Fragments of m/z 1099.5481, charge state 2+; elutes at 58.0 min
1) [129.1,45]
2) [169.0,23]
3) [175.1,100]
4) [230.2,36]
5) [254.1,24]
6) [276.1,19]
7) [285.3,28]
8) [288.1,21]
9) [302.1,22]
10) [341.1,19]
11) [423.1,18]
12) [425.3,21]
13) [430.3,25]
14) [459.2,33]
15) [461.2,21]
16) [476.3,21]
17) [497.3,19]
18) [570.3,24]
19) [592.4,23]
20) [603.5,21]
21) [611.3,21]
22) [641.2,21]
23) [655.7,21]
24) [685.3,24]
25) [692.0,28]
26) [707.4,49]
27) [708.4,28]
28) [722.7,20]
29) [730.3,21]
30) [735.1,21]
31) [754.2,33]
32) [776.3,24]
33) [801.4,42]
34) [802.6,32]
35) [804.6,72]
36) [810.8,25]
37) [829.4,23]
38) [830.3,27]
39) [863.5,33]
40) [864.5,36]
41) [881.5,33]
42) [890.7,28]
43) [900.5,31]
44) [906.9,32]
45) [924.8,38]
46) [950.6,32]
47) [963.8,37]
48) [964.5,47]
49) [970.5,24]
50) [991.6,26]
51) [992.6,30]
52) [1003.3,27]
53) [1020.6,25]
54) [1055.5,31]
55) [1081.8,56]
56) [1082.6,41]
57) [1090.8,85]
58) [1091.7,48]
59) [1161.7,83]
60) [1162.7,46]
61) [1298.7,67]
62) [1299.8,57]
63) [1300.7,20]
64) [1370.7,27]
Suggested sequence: ASLFGDTHAHGIQGVHFFTR (confidence 0.99)
Mods: none
Formula: C100H144N30O27
Mass error: -0.0 ppm
Intensity explained: 44%
Cleavages seen: 15 of 19
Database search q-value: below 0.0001
Protein match: methylmalonate-semialdehyde dehydrogenase (CoA acylating) (MSMEI_2387, I7FBH2)
Residues: 454-473
Protein's organism: Mycolicibacterium smegmatis
Neutral mass: 2197.082 Da
Annotation: y(1) 175.1, b(3)-H2O 254.1, y(2) 276.1, y(3) 423.1, b(5) 476.3, y(4) 570.3, y(5) 707.4, y(5) 13C 708.4, y(13)++ 754.2, a(8) 801.4, y(14)++ 804.6, b(8) 829.4, y(7) 863.5, y(16)++ 890.7, b(9) 900.5, y(8) 991.6, y(18)++ 1020.6, precursor-H2O++ 1090.8, y(10) 1161.7, y(10) 13C 1162.7, y(11) 1298.7, y(11) 13C 1299.8

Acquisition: Organism: Mycolicibacterium smegmatis. Sample details: material: whole cells; medium: Middlebrook 7H9; time: mid-exponential phase (OD600 0.8); genotype: nagA deletion mutant. Proteins were subjected to digestion with trypsin. Which instrument? Orbitrap Fusion. Fragment tolerance: 0.5 m/z.